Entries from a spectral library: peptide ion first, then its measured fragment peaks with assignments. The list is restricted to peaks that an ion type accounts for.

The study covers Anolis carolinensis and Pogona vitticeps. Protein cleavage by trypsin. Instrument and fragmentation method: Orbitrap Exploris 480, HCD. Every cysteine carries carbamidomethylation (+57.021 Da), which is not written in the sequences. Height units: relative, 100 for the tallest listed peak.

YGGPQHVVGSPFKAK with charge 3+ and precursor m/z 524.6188
110.0718 8 imm H
127.0872 6 internal-GP-CO
129.1028 26 y1-H2O
130.0869 3 y1-NH3
136.0762 100 imm Y
147.1135 4 y1
155.0818 4 internal-GP
193.0984 9 a2
218.1512 5 y2
221.0930 13 b2
226.1177 5 internal-PQ
245.1306 3 internal-PF
276.1725 2 internal-FK
295.6878 5 y5²⁺
320.6466 5 b6²⁺
346.2457 5 y3
370.1837 3 b7²⁺
373.2241 5 internal-PFK
460.2587 3 internal-SPFK
493.3156 2 y4
535.3122 7 y10²⁺
590.3676 14 y5
599.3477 3 y11²⁺
640.2902 6 b6
647.8680 7 y12²⁺
676.3790 12 y13²⁺
695.8909 4 y14-H2O²⁺
704.8911 42 y14²⁺
734.4230 18 y7
739.3535 5 b7
821.3886 3 b8-NH3
833.4900 25 y8
932.5637 10 y9
1069.6235 8 y10
Certainty: confident

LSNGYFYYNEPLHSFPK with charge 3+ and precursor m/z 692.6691
110.0719 61 imm H
120.0810 51 imm F
129.1028 100 y1-H2O
130.0867 8 y1-NH3
136.0762 90 imm Y
147.1136 28 y1
172.0730 10 internal-NG
173.1292 37 a2
201.1239 21 b2
202.0849 9 internal-SN
226.1565 10 y2-H2O
244.1673 47 y2
259.1045 16 internal-SNG
283.1448 20 internal-YF-CO
311.1393 13 internal-YF
478.2611 14 y4
582.3032 16 internal-PLHSF
615.3287 23 y5
616.3114 16 y10²⁺
697.8437 19 y11²⁺
771.3746 17 y12²⁺
825.4687 61 y7
936.5087 12 y8-H2O
954.5058 19 y8
1068.5543 40 y9
1231.6234 36 y10
1394.6813 29 y11
1541.7405 22 y12
Certainty: confident

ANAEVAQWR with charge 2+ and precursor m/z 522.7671
158.0927 34 a2
169.0609 39 b2-NH3
175.1198 58 y1
186.0876 100 b2
257.1257 30 b3
560.2969 73 y4
659.3633 41 y5
788.4062 44 y6
Certainty: confident

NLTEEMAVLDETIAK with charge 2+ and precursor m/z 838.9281
129.1029 22 y1-H2O
130.0867 4 y1-NH3
147.1139 11 y1
171.1140 3 internal-AV
200.1403 100 a2
203.1034 8 internal-TE-CO
211.1083 7 b2-NH3
213.0873 6 internal-TE-H2O
215.1415 4 internal-LT
218.1514 14 y2
228.1355 47 b2
231.0991 14 internal-TE
259.0940 3 internal-EE
311.1728 24 b3-H2O
312.1567 5 b3-NH3
329.1831 17 b3
331.2353 7 y3
342.1312 3 internal-TEE-H2O
346.1266 4 internal-DET
360.1412 17 internal-TEE
431.1951 3 internal-EMAV
432.2822 13 y4
440.2155 9 b4-H2O
441.2018 7 b4-NH3
458.2267 6 b4
459.2111 4 internal-LDET
491.1822 4 internal-TEEM
543.3204 3 y5-H2O
559.2717 3 a5
561.3257 17 y5
569.2581 3 b5-H2O
570.2421 3 b5-NH3
587.2682 9 b5
676.3541 28 y6
716.3593 4 y13-H2O²⁺
718.3136 5 b6
772.3257 5 b7-NH3
789.4443 51 y7
871.3920 5 b8-NH3
888.5128 41 y8
959.5450 55 y9
1090.5850 42 y10
1201.6221 6 y11-H2O
1219.6252 39 y11
1348.6710 32 y12
1449.7198 47 y13
Certainty: confident